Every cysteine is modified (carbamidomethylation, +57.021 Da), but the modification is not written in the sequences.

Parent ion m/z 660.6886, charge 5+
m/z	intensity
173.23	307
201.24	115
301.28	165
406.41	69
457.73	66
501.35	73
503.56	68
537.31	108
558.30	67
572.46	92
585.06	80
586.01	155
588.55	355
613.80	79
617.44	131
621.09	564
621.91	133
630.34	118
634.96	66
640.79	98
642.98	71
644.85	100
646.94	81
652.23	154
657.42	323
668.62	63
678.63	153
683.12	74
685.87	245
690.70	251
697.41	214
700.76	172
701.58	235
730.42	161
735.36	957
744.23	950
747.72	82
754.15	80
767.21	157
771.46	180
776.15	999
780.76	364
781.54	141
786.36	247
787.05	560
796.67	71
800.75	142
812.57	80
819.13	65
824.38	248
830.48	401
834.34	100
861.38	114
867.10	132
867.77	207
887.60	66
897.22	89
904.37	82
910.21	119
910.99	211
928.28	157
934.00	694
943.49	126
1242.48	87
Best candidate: TVYHAEEIQCNGRSFHKTCFHCMACR (prob. 0.99)
Mods: only the fixed ones | Molecular formula: C137H207N45O41S5 | Error: -1.0 ppm | Intensity explained: 29% | Source protein: Cysteine and glycine-rich protein 3 (CSRP3, A0A6J0SQ70) | Location: 16-41 | Organism: Pogona vitticeps | Neutral mass: 3298.407 Da | Order taken from the database: T1-V2, Y3-H4, Q9-C10, N11-F15, T18-F20, A24-R26
Identified fragments: 406.41 = y3+; 537.31 = y4+; 697.41 = y5+; 834.34 = y6+; 1242.48 = y9+; 685.87 = y10++; 690.70 = y16+++; 824.38 = y19+++; 934.00 = y22+++; 201.24 = b2+; 501.35 = b4+; 572.46 = b5+; 701.58 = b6+; 830.48 = b7+; 943.49 = b8+; 897.22 = b15++; 812.57 = b7-H2O+; 173.23 = a2+; 657.42 = p-H2O^5

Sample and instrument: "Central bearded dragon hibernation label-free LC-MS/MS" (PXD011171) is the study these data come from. The sample is from Pogona vitticeps. Proteolysis was carried out with trypsin. The data come from Orbitrap Fusion Lumos. The fragment scans are low resolution (about ±0.5 m/z).